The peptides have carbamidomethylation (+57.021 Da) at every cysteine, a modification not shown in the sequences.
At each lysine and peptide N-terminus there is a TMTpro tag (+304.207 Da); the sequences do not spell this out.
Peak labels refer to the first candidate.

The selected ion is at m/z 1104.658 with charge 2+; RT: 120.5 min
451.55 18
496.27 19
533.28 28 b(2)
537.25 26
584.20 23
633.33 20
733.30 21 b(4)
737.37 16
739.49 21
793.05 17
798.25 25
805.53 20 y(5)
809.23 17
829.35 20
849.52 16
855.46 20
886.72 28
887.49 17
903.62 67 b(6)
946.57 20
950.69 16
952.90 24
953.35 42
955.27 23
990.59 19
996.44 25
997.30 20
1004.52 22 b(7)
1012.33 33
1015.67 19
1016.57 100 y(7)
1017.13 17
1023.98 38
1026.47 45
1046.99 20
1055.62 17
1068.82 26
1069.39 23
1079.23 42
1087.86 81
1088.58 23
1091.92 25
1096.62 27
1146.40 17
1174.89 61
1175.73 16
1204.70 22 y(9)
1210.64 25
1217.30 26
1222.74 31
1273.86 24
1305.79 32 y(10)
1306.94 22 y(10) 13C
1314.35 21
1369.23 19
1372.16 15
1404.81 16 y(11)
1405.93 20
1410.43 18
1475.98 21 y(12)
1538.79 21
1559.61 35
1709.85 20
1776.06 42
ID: EVTVAVTSTPNAILGK
Confidence: confident, 99%
Not ruled out: none
Calculated monoisotopic mass: 2207.3022 Da
Cleavages seen: 7 of 15
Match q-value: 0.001
Protein match: Protein-glutamine gamma-glutamyltransferase 4 (TGM4, A0A5F8AHV0)
Residues: 100-115
Residues whose order the peaks leave open: E1-V2, T3-V4, S8-T9, P10-N11, A12-K16

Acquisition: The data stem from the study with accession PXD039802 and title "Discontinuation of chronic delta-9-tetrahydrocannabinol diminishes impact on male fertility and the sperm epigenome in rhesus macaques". Sample origin: Macaca mulatta. Conditions of this sample: run type: fraction series; material: seminal fluid; mixed conditions: pre-THC, moderate THC, heavy THC and post-discontinuation samples plus pooled reference. The peptides come from proteins digested with trypsin. The instrument used was Orbitrap Fusion. Fragments were measured at unit resolution, so match them within 0.5 m/z.